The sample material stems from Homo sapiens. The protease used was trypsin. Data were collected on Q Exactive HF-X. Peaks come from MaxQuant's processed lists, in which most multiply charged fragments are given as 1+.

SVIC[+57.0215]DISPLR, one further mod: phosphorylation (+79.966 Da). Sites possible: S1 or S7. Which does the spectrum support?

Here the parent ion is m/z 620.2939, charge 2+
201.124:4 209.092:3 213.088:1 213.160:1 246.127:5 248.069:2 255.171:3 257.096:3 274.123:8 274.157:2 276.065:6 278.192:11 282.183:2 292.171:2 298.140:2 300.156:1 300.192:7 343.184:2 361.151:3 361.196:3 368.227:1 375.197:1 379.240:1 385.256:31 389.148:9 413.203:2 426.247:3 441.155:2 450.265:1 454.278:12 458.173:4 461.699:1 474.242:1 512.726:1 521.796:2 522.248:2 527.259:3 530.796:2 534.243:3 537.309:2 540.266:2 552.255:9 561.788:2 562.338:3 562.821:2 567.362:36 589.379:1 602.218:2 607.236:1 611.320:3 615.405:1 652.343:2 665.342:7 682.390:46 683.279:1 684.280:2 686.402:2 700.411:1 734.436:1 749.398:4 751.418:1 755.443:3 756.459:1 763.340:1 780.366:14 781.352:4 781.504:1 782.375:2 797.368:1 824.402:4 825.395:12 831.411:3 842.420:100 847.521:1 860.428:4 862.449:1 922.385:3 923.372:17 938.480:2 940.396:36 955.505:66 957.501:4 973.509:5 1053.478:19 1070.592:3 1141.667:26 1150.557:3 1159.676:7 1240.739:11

S7 is the modified position, so the peptide reads SVIC[+57.0215]DIS[+79.9663]PLR. Looking at y6+ at 780.366, y7+ at 940.396 and y8+ at 1053.478, the match is with S7, not with S1.

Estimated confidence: very strong
Ion assignments: int. VI 213.160 | int. IC[+57.0215]-CO 246.127 | int. C[+57.0215]D-CO 248.069 | int. IC[+57.0215] 274.123 | int. C[+57.0215]D 276.065 | b3-H2O+ 282.183 | b3+ 300.192 | y3-NH3+ 368.227 | y3+ 385.256 | int. IC[+57.0215]D 389.148 | y4-H3PO4+ 454.278 | y7-H2O++ 461.699 | y4-H2O+ 534.243 | y4+ 552.255 | y5-H3PO4+ 567.362 | y5+ 665.342 | y6-H3PO4+ 682.390 | y6-NH3+ 763.340 | y6+ 780.366 | y7-H3PO4+ 842.420 | y7-H2O+ 922.385 | y7-NH3+ 923.372 | y7+ 940.396 | y8-H3PO4+ 955.505 | y8+ 1053.478